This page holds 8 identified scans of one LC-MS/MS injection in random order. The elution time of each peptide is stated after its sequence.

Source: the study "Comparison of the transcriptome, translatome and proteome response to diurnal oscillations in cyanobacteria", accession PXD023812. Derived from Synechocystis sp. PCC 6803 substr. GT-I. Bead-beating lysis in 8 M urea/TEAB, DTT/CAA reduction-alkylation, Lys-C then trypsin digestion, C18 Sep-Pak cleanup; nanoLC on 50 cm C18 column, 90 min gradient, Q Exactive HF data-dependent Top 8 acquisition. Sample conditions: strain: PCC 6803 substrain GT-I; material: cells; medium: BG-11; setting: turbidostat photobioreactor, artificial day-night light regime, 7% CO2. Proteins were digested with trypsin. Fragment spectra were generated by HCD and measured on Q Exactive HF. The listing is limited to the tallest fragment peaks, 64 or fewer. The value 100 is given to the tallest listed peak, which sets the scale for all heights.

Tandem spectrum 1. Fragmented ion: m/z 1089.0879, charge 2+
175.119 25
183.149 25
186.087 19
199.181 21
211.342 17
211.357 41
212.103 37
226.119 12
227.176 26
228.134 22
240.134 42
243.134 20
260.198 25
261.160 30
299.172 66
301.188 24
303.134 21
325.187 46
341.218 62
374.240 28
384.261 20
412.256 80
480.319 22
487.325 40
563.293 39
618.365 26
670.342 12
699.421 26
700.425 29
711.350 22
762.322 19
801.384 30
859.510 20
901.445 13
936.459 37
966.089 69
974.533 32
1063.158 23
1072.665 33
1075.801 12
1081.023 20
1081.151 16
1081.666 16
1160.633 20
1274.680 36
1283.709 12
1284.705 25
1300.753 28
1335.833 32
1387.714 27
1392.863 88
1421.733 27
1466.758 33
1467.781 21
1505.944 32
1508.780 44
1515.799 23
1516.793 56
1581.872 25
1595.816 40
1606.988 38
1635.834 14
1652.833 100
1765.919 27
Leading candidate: LLNALGSSFNSVDQLMLNIK (confident, 99%)
Peak annotations: y(15) at 1652.83, b(4) at 412.26, internal LNA at 299.17, b(3) at 341.22, y(13) at 1508.78, y(14) at 1595.82, y(4) at 487.33, y(11) at 1274.68, y(8) at 974.53, y(3) at 374.24, y(12) at 1421.73, y(16) at 1765.92, y(5) at 618.37, b(2) at 227.18, y(2) at 260.20, a(2) at 199.18, y(10) at 1160.63, y(7) at 859.51, a(4) at 384.26
RT: 67.1 min

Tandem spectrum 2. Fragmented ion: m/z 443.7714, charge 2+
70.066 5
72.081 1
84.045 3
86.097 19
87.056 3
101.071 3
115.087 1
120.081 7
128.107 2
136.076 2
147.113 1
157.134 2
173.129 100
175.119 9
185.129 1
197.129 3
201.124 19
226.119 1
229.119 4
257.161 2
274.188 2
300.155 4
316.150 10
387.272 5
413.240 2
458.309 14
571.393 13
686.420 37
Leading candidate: SIDLALVR (confident, 99%)
Peak annotations: a(2) at 173.13, y(6) at 686.42, b(2) at 201.12, imm L/I at 86.10, y(4) at 458.31, y(5) at 571.39, b(3) at 316.15, y(1) at 175.12, y(3) at 387.27, internal DLA at 300.16, internal ID at 229.12, y(2) at 274.19, y(2)-NH3 at 257.16, internal IDLA at 413.24, internal LA-CO at 157.13, imm V at 72.08, internal LA at 185.13
RT: 43.3 min

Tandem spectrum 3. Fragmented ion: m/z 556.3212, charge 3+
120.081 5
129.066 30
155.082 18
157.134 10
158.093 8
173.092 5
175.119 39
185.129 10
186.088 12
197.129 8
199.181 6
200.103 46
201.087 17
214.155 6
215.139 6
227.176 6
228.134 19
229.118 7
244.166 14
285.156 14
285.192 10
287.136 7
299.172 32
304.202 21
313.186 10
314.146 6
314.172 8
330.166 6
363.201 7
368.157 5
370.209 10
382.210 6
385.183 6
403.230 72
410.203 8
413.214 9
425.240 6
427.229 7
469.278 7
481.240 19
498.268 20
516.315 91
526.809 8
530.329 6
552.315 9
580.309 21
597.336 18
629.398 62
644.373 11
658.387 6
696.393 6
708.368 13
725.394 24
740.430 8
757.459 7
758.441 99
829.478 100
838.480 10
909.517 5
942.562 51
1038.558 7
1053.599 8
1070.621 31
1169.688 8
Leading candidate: GAALNAVQIAELLVER (confident, 99%)
Peak annotations: y(7) at 829.48, y(6) at 758.44, y(4) at 516.32, y(3) at 403.23, y(5) at 629.40, y(8) at 942.56, b(3) at 200.10, y(1) at 175.12, internal ALN at 299.17, y(9) at 1070.62, b(2) at 129.07, b(8) at 725.39, b(7)-NH3 at 580.31, b(6) at 498.27, b(6)-NH3 at 481.24, internal LN at 228.13, b(7) at 597.34, internal AE at 201.09, internal NAV at 285.16, b(8)-NH3 at 708.37, internal NA at 186.09, b(9) at 838.48, internal AALN at 370.21, internal AL at 185.13, internal AL-CO at 157.13, b(4) at 313.19, a(4) at 285.19, internal NAVQ at 413.21, y(6)-H2O at 740.43, y(9)-H2O²⁺ at 526.81, y(1)-NH3 at 158.09, internal IAE at 314.17, y(9)-NH3 at 1053.60, y(10) at 1169.69, b(5)-NH3 at 410.20, internal VE at 229.12, b(5) at 427.23, b(11) at 1038.56, y(2)-NH3 at 287.14, internal LL at 227.18, internal LL-CO at 199.18, internal AE-CO at 173.09, b(10) at 909.52
RT: 67.8 min

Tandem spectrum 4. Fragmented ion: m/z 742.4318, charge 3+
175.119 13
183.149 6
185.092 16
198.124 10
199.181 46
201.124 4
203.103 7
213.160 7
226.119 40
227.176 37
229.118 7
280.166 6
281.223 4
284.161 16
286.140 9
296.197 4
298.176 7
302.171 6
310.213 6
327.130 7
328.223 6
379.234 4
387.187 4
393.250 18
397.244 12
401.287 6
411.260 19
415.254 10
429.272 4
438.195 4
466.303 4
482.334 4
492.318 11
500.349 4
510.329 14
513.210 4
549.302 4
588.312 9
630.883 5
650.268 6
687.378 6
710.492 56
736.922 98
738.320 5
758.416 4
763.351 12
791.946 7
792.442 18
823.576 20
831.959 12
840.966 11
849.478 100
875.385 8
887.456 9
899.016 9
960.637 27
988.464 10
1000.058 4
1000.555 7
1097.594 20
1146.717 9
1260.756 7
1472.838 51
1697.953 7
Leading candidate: LLTTVPQPDNWHLPLVLLR (confident, 99%)
Peak annotations: y(14)²⁺ at 849.48, y(12)²⁺ at 736.92, y(6) at 710.49, y(12) at 1472.84, a(2) at 199.18, internal PQ at 226.12, b(2) at 227.18, y(8) at 960.64, y(7) at 823.58, b(4)-H2O at 411.26, y(13)-NH3²⁺ at 792.44, internal TT-H2O at 185.09, internal TTV-H2O at 284.16, b(5)-H2O at 510.33, y(1) at 175.12, internal PDNWHL at 763.35, y(14)-NH3²⁺ at 840.97, internal PQ-CO at 198.12, internal LTTV at 415.25, y(15)²⁺ at 899.02, y(9) at 1146.72, y(10) at 1260.76, y(13)-H2O²⁺ at 791.95, internal LV at 213.16, y(14) at 1697.95, internal PDN at 327.13, y(17)²⁺ iso1 at 1000.56, internal TVP at 298.18, internal TT at 203.10, b(3) at 328.22, b(3)-H2O at 310.21, internal PDNWH at 650.27, internal TVP-H2O at 280.17, y(3) at 401.29, internal TTV at 302.17, y(10)²⁺ at 630.88, internal PQPDNW at 738.32, internal PQPD at 438.20, internal PDNW at 513.21, internal TV at 201.12, y(17)²⁺ at 1000.06, b(4) at 429.27
RT: 62.7 min

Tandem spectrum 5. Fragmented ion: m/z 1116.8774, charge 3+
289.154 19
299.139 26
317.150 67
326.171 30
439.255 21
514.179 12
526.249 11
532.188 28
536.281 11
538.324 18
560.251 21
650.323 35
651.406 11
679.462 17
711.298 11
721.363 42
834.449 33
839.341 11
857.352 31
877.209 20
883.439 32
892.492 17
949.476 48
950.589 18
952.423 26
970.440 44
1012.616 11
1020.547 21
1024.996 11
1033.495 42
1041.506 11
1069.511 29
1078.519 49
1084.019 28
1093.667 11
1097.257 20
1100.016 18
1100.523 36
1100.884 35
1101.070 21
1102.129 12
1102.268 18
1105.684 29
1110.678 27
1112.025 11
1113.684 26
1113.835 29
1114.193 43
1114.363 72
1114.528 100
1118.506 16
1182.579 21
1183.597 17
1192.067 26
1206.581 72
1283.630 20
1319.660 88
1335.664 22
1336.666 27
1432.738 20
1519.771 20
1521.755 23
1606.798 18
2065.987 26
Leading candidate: DGEETPDLIVLTPTC[+57.0215]TSSILQEDLANFVDR (confident, 99%)
Peak annotations: y(11) at 1319.66, y(10) at 1206.58, y(5)-NH3²⁺ at 317.15, y(9) at 1078.52, y(8) at 949.48, b(9) at 970.44, y(18)²⁺ at 1033.50, y(6) at 721.36, y(5) at 650.32, y(7) at 834.45, b(8) at 857.35, internal PDL at 326.17, b(10) at 1069.51, b(5) at 532.19, y(19)²⁺ at 1084.02, b(9)-H2O at 952.42, y(18) at 2065.99, internal PDLI at 439.26, b(11) at 1182.58, y(12) at 1432.74, b(12) at 1283.63, y(13) at 1519.77, internal PDLIV at 538.32, y(14) at 1606.80, b(5)-H2O at 514.18, y(4) at 536.28, b(8)-H2O at 839.34, y(18)-NH3²⁺ at 1025.00, internal PDLIVL at 651.41, a(10) at 1041.51
RT: 79.8 min

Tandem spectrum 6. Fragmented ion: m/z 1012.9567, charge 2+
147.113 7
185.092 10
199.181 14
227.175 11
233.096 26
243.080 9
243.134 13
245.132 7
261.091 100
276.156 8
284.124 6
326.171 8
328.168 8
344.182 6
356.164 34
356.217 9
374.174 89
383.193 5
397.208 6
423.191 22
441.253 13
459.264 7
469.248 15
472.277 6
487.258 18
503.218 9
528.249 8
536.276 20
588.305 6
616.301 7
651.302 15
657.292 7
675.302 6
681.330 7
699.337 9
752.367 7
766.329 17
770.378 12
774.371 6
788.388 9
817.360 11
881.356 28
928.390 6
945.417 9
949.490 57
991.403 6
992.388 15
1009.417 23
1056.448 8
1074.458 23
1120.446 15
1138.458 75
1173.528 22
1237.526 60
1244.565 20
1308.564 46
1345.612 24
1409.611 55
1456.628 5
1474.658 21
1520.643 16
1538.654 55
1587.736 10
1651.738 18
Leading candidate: EMLIETAVEQDDDLM[+15.9949]EK (confident, 99%)
Peak annotations: b(2) at 261.09, b(3) at 374.17, y(9) at 1138.46, y(10) at 1237.53, y(12) at 1409.61, y(13) at 1538.65, y(11) at 1308.56, b(3)-H2O at 356.16, y(7) at 881.36, a(2) at 233.10, y(12)-CH4SO at 1345.61, y(8) at 1009.42, y(9)-CH4SO at 1074.46, y(10)-CH4SO at 1173.53, y(3) at 423.19, y(13)-CH4SO at 1474.66, y(11)-CH4SO at 1244.57, y(4) at 536.28, y(14) at 1651.74, b(4) at 487.26, y(6) at 766.33, y(13)-H2O at 1520.64, y(8)-NH3 at 992.39, y(5) at 651.30, b(4)-H2O at 469.25, y(9)-H2O at 1120.45, internal LI-CO at 199.18, internal IE at 243.13, b(7)-H2O at 770.38, y(14)-H2O²⁺ at 817.36, internal LI at 227.18, y(14)-CH4SO at 1587.74, b(7) at 788.39, b(6)-H2O at 699.34, b(2)-H2O at 243.08, y(8)-CH4SO at 945.42, internal LIE at 356.22, internal IET-H2O at 326.17, y(2) at 276.16, a(4) at 459.26, b(5) at 616.30, internal ML at 245.13, y(1) at 147.11, internal IET at 344.18, y(4)-CH4SO at 472.28, a(5) at 588.31, y(8)-H2O at 991.40
RT: 48.2 min

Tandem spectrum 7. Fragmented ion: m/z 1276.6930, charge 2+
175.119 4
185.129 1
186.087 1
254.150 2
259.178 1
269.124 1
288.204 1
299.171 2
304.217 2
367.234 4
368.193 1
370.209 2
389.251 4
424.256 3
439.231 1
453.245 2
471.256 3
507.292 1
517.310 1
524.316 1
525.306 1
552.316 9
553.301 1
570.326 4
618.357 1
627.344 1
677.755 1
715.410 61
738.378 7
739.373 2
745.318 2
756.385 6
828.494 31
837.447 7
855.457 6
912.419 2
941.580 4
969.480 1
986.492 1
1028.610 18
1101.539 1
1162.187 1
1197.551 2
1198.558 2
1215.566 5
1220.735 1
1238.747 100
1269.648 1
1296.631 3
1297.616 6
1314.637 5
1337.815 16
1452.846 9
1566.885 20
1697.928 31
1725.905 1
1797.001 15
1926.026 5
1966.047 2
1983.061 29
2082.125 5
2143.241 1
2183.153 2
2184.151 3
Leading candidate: ALGQTVGEVMNDVPISILPTQTLR (confident, 99%)
Peak annotations: y(11) at 1238.75, y(6) at 715.41, y(7) at 828.49, y(15) at 1697.93, y(18) at 1983.06, y(14) at 1566.89, y(9) at 1028.61, y(12) at 1337.82, y(16) at 1797.00, b(6)-H2O at 552.32, y(13) at 1452.85, b(9)-H2O at 837.45, b(8)-H2O at 738.38, b(8) at 756.39, b(9) at 855.46, b(13)-NH3 at 1297.62, b(12) at 1215.57, y(19) at 2082.13, b(13) at 1314.64, y(17) at 1926.03, y(8) at 941.58, b(6) at 570.33, y(1) at 175.12, y(3) at 389.25, b(5) at 471.26, b(13)-H2O at 1296.63, b(12)-H2O iso1 at 1198.56, b(5)-H2O at 453.25, b(12)-H2O at 1197.55, internal LGQ at 299.17, b(4) at 370.21, y(18)-NH3 at 1966.05, y(5) at 618.36, y(4) at 517.31, b(6)-NH3 at 553.30, y(11)-H2O at 1220.74, b(2) at 185.13, b(10) at 986.49, y(2) at 288.20, b(10)-NH3 at 969.48, internal GQ at 186.09, b(7) at 627.34
RT: 65.3 min

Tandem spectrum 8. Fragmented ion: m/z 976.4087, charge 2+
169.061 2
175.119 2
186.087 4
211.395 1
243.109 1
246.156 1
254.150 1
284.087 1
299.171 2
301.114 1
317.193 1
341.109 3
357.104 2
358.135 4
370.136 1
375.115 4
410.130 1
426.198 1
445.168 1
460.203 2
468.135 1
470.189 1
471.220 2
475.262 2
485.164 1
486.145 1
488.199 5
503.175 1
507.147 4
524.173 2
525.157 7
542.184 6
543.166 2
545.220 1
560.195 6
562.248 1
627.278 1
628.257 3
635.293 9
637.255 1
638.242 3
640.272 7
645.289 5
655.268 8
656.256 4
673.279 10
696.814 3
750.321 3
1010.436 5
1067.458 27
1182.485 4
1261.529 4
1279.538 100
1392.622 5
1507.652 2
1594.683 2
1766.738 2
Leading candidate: GQGDSDIPDGPYDC[+57.0215]GTAAR (confident, 99%)
Peak annotations: y(12) at 1279.54, y(10) at 1067.46, b(7) at 673.28, y(6) at 635.29, b(7)-H2O at 655.27, y(12)²⁺ at 640.27, b(6)-H2O at 542.18, b(6) at 560.20, a(7) at 645.29, y(9) at 1010.44, y(13) at 1392.62, internal GDSD at 375.12, b(7)-NH3 at 656.26, b(2) at 186.09, y(11) at 1182.49, b(4) at 358.14, y(12)-H2O at 1261.53, b(4)-NH3 at 341.11, y(13)²⁺ at 696.81, y(7) at 750.32, y(14) at 1507.65, y(5) at 475.26, b(6)-NH3 at 543.17, y(15) at 1594.68, y(1) at 175.12, b(2)-NH3 at 169.06, y(17) at 1766.74, y(2) at 246.16, internal QGD at 301.11, b(3) at 243.11, b(5) at 445.17, y(3) at 317.19
RT: 33.0 min